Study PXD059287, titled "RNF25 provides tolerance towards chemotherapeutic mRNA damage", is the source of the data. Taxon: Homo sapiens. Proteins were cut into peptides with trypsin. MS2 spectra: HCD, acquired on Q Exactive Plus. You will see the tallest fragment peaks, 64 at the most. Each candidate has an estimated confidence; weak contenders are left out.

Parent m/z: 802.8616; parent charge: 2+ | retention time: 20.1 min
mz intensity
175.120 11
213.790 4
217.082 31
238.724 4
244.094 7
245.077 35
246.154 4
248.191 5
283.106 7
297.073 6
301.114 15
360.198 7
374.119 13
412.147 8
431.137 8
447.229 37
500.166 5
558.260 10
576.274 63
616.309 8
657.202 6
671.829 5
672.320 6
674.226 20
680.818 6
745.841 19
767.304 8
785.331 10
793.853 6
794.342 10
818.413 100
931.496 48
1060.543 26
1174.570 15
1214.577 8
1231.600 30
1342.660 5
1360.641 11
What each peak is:
175.120  y_1
217.082  a_2
244.094  internal NE
245.077  b_2
246.154  y_2
301.114  internal EGN
360.198  y_3
374.119  b_3
431.137  b_4
447.229  y_4
558.260  y_5-H2O
576.274  y_5
616.309  y_10 2+
657.202  b_6-NH3
671.829  y_11-H2O 2+
672.320  y_11-NH3 2+
674.226  b_6
680.818  y_11 2+
793.853  precursor-H2O 2+
794.342  precursor-NH3 2+
818.413  y_6
931.496  y_7
1060.543  y_8
1174.570  y_9
1214.577  y_10-NH3
1231.600  y_10
1360.641  y_11
Peptide call: DEEGNEIK[GG]ESNAR
Confidence in the match: very high
Modifications: a diglycine remnant of ubiquitin on K8
Monoisotopic mass: 1603.7074 Da
Backbone bonds with an ion: 11 of 12
Measured neutral mass: 1603.709 Da